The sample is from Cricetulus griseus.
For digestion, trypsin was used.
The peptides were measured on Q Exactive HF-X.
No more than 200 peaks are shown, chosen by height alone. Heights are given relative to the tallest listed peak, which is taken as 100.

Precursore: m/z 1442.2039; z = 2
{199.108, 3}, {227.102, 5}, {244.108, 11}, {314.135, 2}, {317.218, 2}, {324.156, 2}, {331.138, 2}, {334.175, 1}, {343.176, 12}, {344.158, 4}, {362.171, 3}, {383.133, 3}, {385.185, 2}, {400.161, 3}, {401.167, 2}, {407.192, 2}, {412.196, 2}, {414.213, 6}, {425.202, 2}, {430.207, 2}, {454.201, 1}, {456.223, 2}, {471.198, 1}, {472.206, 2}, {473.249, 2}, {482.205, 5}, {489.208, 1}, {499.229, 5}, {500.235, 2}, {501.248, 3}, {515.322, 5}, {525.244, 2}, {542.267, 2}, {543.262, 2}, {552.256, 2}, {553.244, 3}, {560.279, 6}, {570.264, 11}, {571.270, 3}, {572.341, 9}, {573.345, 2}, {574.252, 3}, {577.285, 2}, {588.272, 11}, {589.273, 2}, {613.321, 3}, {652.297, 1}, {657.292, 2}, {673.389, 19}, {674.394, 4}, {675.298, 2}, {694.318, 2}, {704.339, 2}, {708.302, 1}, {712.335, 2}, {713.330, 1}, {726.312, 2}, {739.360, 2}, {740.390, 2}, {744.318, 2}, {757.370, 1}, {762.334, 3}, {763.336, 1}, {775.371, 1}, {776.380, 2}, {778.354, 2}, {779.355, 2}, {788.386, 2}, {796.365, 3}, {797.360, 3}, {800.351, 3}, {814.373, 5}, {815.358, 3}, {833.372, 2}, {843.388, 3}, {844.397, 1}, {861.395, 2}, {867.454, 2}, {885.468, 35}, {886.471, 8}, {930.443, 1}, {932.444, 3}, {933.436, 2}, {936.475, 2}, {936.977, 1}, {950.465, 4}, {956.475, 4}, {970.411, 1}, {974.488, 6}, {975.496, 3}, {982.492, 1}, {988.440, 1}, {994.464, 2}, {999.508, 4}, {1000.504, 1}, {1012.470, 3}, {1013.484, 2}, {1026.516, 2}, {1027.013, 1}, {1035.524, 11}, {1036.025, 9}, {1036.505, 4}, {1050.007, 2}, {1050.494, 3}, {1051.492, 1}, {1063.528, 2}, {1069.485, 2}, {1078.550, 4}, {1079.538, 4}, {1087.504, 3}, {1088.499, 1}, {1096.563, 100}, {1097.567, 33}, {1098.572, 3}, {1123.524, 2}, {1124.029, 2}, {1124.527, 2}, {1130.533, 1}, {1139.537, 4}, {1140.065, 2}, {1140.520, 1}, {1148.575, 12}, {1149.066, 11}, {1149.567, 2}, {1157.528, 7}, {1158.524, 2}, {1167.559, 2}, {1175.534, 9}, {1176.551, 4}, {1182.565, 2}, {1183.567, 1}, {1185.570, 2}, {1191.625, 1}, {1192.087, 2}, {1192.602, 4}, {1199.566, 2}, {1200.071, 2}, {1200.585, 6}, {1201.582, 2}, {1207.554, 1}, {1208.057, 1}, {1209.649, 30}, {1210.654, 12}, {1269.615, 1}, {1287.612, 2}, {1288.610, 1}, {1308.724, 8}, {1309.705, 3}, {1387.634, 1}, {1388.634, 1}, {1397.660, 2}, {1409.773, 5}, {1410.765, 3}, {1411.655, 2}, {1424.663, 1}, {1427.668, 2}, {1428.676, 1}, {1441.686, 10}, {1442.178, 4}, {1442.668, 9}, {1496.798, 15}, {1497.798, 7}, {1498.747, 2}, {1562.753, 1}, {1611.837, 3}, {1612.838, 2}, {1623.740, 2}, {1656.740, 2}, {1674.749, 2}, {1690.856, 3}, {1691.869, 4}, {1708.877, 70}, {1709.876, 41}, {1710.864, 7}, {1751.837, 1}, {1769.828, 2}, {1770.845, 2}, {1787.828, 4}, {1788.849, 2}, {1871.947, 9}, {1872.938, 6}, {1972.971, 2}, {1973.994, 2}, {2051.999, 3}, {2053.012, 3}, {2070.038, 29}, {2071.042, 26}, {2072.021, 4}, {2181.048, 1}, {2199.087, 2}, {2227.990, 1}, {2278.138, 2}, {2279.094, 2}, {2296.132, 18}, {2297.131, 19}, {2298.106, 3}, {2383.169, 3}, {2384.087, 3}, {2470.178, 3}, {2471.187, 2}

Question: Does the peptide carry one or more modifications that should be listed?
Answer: The answer is yes: deamidation on N13.

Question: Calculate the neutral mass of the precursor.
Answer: In daltons, 2882.393, from (m/z − 1.00728) × 2.

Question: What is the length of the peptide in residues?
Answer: Residue count: 28.

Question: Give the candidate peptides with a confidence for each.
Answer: GWVASSPEPTYPN(deam)STVLPNPDTGPTGIK - 0.99

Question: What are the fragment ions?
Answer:
317.22,y3
515.32,y5
572.34,y6
673.39,y7
885.47,y9
999.51,y10
1096.56,y11
1209.65,y12
1308.72,y13
1409.77,y14
1496.80,y15
1611.84,y16
1708.88,y17
1871.95,y18
936.48,y18++
1972.97,y19
2070.04,y20
1035.52,y20++
2199.09,y21
2296.13,y22
1148.58,y22++
2383.17,y23
1192.09,y23++
2470.18,y24
244.11,b2
343.18,b3
414.21,b4
501.25,b5
588.27,b6
814.37,b8
1012.47,b10
1175.53,b11
1674.75,b16
867.45,y9-H2O
982.49,y10-NH3
1078.55,y11-H2O
1079.54,y11-NH3
1191.63,y12-H2O
740.39,y15-NH3++
1690.86,y17-H2O
1691.87,y17-NH3
1026.52,y20-H2O++
2278.14,y22-H2O
2279.09,y22-NH3
1140.07,y22-NH3++
570.26,b6-H2O
796.37,b8-H2O
994.46,b10-H2O
1157.53,b11-H2O
1656.74,b16-H2O
1769.83,b17-H2O
473.25,a5
560.28,a6
199.11,internal-PT
227.10,internal-PE
314.14,internal-SPE
324.16,internal-PEP
344.16,internal-PTY-H2O
362.17,internal-PTY
401.17,internal-SSPE
425.20,internal-PEPT
500.24,internal-PN(deam)STV
574.25,internal-PTYPN(deam)
613.32,internal-PN(deam)STVL
571.27,b6-H2O M+1
573.35,y6 M+1
589.27,b6 M+1
674.39,y7 M+1
886.47,y9 M+1
936.98,y18++ M+1
1000.50,y10 M+1
1027.01,y20-H2O++ M+1
1036.03,y20++ M+1
1097.57,y11 M+1
1098.57,y11 M+2
1158.52,b11-H2O M+1
1210.65,y12 M+1
1410.77,y14 M+1
1497.80,y15 M+1
1612.84,y16 M+1
1709.88,y17 M+1
1770.85,b17-H2O M+1
1872.94,y18 M+1
2071.04,y20 M+1
2297.13,y22 M+1
2471.19,y24 M+1

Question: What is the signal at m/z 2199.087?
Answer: You are looking at y21 at m/z 2199.087, which corresponds to the last 21 residues (EPTYPNSTVLPNPDTGPTGIK), charge 1+.

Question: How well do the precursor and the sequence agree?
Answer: The mass error is -1.4 ppm, as the calculated m/z is 1442.2060.

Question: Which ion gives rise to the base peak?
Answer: For m/z 1096.563, the assignment is y11: the last 11 residues (PNPDTGPTGIK), charge 1+.